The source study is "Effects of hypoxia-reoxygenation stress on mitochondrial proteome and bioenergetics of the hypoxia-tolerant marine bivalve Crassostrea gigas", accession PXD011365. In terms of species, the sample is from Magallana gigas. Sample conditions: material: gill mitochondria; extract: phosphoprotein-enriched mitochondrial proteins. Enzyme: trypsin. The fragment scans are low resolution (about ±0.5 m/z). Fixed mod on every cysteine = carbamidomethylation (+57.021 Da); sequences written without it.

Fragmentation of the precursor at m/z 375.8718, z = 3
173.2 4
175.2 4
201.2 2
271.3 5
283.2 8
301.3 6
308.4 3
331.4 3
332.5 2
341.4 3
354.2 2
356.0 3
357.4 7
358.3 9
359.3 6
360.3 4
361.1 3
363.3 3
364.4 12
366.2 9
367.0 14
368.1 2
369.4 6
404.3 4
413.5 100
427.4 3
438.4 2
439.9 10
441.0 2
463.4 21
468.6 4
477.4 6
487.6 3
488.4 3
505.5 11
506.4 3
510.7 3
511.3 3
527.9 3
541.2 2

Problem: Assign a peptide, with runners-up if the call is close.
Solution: DGQPLTPNKR
P(correct): 0.99

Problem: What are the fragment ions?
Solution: {"173.2": "b(2)", "175.2": "y(1)", "283.2": "b(3)-H2O", "301.3": "b(3)", "413.5": "y(7)^2", "511.3": "b(5)"}